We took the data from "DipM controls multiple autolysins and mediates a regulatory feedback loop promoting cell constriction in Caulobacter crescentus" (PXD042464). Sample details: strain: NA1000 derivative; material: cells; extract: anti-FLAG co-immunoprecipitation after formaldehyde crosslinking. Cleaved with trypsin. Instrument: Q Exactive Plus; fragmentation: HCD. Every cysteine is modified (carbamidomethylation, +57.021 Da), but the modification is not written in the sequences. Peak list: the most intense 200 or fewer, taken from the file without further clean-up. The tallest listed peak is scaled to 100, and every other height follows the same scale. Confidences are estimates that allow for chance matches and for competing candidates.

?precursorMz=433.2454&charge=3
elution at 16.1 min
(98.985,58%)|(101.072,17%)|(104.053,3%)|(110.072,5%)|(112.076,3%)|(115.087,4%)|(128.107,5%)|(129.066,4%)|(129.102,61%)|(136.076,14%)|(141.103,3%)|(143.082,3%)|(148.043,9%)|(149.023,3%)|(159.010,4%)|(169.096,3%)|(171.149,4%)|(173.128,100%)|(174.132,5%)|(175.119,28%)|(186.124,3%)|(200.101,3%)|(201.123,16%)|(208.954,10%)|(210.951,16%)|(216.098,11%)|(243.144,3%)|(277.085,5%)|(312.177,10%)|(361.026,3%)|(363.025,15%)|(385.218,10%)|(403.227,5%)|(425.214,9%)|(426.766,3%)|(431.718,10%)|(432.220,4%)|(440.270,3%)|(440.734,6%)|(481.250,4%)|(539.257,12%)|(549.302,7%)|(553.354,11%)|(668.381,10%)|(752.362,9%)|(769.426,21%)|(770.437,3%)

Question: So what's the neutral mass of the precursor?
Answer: The value is 1296.714 Da, the product of (m/z − 1.00728) and 3.

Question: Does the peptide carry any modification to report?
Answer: No reportable modification.

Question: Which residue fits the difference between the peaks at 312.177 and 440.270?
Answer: For a gap of 128.093, the match is lysine (K), with residue mass 128.095.

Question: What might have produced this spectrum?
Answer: TVGASITDIKHR (confident)

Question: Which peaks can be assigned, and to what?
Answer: 101.072 [GA-CO internal], 110.072 [imm H], 129.066 [GA internal], 173.128 [a2+], 174.132 [a2+ iso1], 175.119 [y1+], 201.123 [b2+], 216.098 [GAS internal], 312.177 [y2+], 385.218 [y6++], 440.270 [y3+], 549.302 [y10++], 553.354 [y4+], 668.381 [y5+], 769.426 [y6+]